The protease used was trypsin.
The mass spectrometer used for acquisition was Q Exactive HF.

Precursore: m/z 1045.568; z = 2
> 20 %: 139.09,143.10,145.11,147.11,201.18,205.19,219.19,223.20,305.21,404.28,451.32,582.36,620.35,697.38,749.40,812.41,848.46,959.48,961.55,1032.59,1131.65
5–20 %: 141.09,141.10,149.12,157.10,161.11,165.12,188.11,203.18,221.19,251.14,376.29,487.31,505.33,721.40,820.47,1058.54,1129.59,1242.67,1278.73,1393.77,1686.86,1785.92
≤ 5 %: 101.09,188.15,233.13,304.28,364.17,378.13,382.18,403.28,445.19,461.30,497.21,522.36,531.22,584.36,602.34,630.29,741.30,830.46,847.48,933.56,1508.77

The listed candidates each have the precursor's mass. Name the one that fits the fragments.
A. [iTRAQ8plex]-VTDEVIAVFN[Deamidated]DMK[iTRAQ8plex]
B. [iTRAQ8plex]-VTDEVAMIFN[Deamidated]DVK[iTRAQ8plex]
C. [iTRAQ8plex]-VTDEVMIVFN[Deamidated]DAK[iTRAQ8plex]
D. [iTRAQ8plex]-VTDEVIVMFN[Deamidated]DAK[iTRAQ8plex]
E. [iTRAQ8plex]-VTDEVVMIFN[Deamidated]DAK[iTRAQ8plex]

A, [iTRAQ8plex]-VTDEVIAVFN[Deamidated]DMK[iTRAQ8plex]. Match counts for b and y ions: 19 for A, 8 for B, 9 for C, 11 for D and 9 for E.

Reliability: 0.99
Fragment assignments: 451.32 -> y1, 582.36 -> y2, 697.38 -> y3, 812.41 -> y4, 959.48 -> y5, 1058.54 -> y6, 1129.59 -> y7, 1242.67 -> y8, 1686.86 -> y12, 404.28 -> b1, 505.33 -> b2, 620.35 -> b3, 749.40 -> b4, 848.46 -> b5, 961.55 -> b6, 1032.59 -> b7, 1131.65 -> b8, 1278.73 -> b9, 1508.77 -> b11, 487.31 -> b2-H2O, 602.34 -> b3-H2O, 830.46 -> b5-H2O, 376.29 -> a1, 721.40 -> a4, 820.47 -> a5, 378.13 -> internal-FN[Deamidated]D, 445.19 -> internal-TDEV, 305.21 -> tag ion